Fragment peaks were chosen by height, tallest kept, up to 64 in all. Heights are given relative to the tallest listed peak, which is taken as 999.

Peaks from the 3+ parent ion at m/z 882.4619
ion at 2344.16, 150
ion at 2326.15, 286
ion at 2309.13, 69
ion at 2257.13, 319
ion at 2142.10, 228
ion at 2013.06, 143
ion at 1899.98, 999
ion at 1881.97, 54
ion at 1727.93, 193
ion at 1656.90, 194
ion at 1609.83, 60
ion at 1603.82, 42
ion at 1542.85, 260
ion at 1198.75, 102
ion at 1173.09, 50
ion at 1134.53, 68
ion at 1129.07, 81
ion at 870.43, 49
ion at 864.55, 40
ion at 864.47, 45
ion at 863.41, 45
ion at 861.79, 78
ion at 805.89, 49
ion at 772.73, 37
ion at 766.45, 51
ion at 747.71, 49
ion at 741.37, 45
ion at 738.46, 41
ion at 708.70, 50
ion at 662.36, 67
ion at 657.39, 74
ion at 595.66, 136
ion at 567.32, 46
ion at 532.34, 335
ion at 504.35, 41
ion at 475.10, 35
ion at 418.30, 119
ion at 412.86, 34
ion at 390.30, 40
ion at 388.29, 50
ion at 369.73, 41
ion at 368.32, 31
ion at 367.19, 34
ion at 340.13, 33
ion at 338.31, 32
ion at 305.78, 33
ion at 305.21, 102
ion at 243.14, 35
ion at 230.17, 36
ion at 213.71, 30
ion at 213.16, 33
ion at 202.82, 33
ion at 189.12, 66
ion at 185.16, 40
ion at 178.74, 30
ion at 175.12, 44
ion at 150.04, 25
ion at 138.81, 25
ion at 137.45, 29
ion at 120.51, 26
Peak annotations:
- y2 +VA, 189.12
- b1 +[TMTpro]-L, 418.30
- b2 +N, 532.34
- b4 +PH, 766.45
- b5 +K[TMTpro], 1198.75
- b6(2+) +D, 657.39
- b8 +ND, 1542.85
- b10 +GG, 1656.90
- b11 +A, 1727.93
- b11(2+), 864.47
- b13 +GD, 1899.98
- b14 +L, 2013.06
- b15 +E, 2142.10
- b16 +D, 2257.13
- b16(2+), 1129.07
- b17 +S, 2344.16
- b13-H2O, 1881.97
- b17-H2O, 2326.15
- a1, 390.30
- a2, 504.35
- a4, 738.46
- int. LV-CO, 185.16
- int. LV, 213.16
- int. LE, 243.14
- whole tag, 305.21
Sequence: [TMTpro]-LNPHK[TMTpro]DNDGGAGDLEDSLVA, 99%
Mods: a TMTpro tag on the N-terminus and a TMTpro tag on K5 | Theoretical neutral mass: 2644.3590 Da | Precursor mass error: +1.9 ppm | Matched intensity: 72% | Bond coverage: 14 of 19 | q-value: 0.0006 | Protein match: Protein phosphatase 1B (Ppm1b, P36993) | Residues: 370-389 | Neutral mass: 2644.364 Da | Specificity: one end was not made by the enzyme | Order taken from the database: P3-H4, N7-D8, G12-D13, V19-A20

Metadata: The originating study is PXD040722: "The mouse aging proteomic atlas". The sample is from Mus musculus. Proteomic atlas of aging across eight mouse tissues (aorta, brain, heart, kidney, liver, lung, gastrocnemius muscle, abdominal skin) from male mice aged 6, 15, 24 and 30 months, with 4 biological replicates per age. Whole-tissue lysates and, for five tissues, a low-soluble protein-enriched fraction were analysed with TMT16plex labelling, so each multiplexed run combines all ages. The sample: strain: C57BL/6J; genotype: wild type; mixed in run: ages 6, 15, 24 and 30 months. Protease used: trypsin. The instrument in this experiment was Orbitrap Fusion Lumos.